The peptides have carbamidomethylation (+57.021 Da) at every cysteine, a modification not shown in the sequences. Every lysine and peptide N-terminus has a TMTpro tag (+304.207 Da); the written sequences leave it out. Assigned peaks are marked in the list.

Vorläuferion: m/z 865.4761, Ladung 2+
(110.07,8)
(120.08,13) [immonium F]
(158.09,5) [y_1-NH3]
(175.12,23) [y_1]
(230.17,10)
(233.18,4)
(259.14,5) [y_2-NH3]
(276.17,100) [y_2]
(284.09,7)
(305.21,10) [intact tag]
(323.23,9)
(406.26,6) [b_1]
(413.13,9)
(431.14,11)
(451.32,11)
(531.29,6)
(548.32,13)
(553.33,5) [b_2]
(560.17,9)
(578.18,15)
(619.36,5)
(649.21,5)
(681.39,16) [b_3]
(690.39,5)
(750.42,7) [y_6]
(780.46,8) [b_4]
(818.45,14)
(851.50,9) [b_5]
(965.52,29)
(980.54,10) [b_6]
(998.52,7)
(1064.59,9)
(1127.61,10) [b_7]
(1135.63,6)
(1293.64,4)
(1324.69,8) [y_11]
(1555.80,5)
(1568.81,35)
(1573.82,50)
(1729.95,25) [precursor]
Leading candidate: TFQVAEFIVDTR
Probability: 0.99
Other candidates: none
Modified residues: only the fixed ones
Molecular formula: C73[13C]7H125N17[15N]2O23
Monoisotopic mass: 1728.9371 Da
Precursor mass error: +0.3 ppm
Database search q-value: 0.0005
Protein's organism: Homo sapiens
Neutral mass: 1728.938 Da
Termini: one end was not made by the enzyme
Residues the ladder does not order: I8-D10

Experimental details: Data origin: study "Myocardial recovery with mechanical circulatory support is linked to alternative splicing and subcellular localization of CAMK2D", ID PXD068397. Organism(s): Homo sapiens. Enzymatic digestion was performed using trypsin. These spectra were measured on Q Exactive HF-X. These are deconvoluted peaks, so an ion of higher charge, the precursor included, can appear at its 1+ m/z.